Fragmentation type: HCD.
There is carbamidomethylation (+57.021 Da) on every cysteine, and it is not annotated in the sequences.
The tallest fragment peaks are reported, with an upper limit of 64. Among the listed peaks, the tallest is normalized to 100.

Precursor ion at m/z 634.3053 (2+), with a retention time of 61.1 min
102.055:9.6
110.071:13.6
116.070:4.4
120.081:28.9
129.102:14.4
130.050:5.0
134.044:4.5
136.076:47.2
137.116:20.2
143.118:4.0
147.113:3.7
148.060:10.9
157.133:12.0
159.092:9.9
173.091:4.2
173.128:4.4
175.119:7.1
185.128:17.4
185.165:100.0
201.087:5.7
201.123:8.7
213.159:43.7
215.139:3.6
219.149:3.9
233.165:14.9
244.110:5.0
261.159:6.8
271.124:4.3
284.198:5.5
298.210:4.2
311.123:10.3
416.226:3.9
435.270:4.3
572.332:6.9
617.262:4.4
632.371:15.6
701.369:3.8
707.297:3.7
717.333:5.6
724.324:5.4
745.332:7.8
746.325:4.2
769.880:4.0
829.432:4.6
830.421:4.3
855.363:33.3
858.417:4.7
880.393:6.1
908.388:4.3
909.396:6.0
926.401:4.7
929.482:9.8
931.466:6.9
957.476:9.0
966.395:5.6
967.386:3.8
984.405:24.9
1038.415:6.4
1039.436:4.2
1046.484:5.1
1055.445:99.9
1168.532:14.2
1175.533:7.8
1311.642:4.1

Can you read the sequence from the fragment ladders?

The precursor ion (m/z 634.3053, charge 2+) has a neutral mass of 1266.596 Da.

y ladder (C-terminus first), start = water + proton (19.018):
y1 148.060: +129.042 = E
y2 311.123: +163.063 = Y
y 724.324: +413.201 = a stretch that the mass alone does not identify
y 855.363: +131.039 = M
y 984.405: +129.042 = E
y 1055.445: +71.040 = A
y 1168.532: +113.087 = L/I
Last y -> MH+ (whole peptide): 99.07 = V

The b-ion series, read from the N-terminus, with a start of 1.007 (one proton):
b2 213.159: +212.152 = perhaps L/I + V (order unknown)
b3 284.198: +71.039 = A
b 957.476: +673.278 = a stretch that the mass alone does not identify
The last b ion falls 292.12 short of MH+ minus water, which corresponds to perhaps E + Y (order unknown)

Together the steps give VLAEM<413.201>YE, with each open stretch written as its mass. Mass does not tell L from I, so L stands for either.

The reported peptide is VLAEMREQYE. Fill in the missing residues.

413.201: REQ, 413.202 by calculation
Peptide mass: 1266.591 Da (calculated).

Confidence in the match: 0.99
Fragment matches:
  102.055 imm. E
  130.050 y1-H2O+
  136.076 imm. Y
  148.060 y1+
  157.133 int LA-CO
  173.091 int AE-CO
  185.128 int LA
  185.165 a2+
  201.087 int AE
  213.159 b2+
  284.198 b3+
  311.123 y2+
  707.297 y5-NH3+
  724.324 y5+
  855.363 y6+
  929.482 a8+
  957.476 b8+
  966.395 y7-H2O+
  967.386 y7-NH3+
  984.405 y7+
  1038.415 y8-NH3+
  1055.445 y8+
  1168.532 y9+